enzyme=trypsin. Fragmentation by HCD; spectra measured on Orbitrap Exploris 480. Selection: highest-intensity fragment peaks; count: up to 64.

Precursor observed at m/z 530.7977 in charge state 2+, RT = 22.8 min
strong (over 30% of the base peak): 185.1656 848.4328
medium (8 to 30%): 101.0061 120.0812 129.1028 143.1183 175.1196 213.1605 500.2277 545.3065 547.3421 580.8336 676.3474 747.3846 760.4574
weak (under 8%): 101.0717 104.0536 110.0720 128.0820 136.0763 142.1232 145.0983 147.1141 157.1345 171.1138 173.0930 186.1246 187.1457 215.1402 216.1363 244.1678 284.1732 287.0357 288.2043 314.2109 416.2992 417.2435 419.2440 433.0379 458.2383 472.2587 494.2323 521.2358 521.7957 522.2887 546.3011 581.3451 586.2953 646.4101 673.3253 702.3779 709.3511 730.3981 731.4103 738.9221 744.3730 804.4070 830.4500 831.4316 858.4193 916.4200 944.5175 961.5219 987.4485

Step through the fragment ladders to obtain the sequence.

The precursor m/z of 530.7977 at charge 2+ translates to a neutral mass of 1059.581 Da.

y ions in order from the C-terminus, measured from water plus a proton (19.018):
y1 175.1196: +156.1018 = R
y3 417.2435: +242.1239 = tentatively E + L/I, or K + N, order unknown
y4 545.3065: +128.0630 = Q
y5 676.3474: +131.0409 = M
y6 747.3846: +71.0372 = A
y7 848.4328: +101.0482 = T
y8 961.5219: +113.0891 = L/I
Last y ion to MH+: 99.07 = V

Series: b; read from: N-terminus; start: a proton (1.007):
b2 213.1605: +212.1532 = tentatively L/I + V, order unknown
b3 314.2109: +101.0504 = T

Reading, N- to C-terminus: VLTAMQ[242.1239]R (unresolved stretches are given as masses). L is written for L/I.

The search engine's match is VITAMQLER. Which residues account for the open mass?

242.1239: LE, 242.127 by calculation
Its calculated mass is 1059.575 Da, and the precursor gives 1059.581.

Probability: 0.99
Labelled peaks: immonium Q (101.0717), immonium M (104.0536), int TA-CO (145.0983), int TA (173.0930), y(1) (175.1196), a(2) (185.1656), int IT-CO (187.1457), b(2) (213.1605), int IT (215.1402), b(3) (314.2109), y(3) (417.2435), y(8)-H2O^2+ (472.2587), parent-H2O^2+ (521.7957), parent-NH3^2+ (522.2887), y(4) (545.3065), y(5) (676.3474), y(6) (747.3846), y(7) (848.4328), y(8) (961.5219)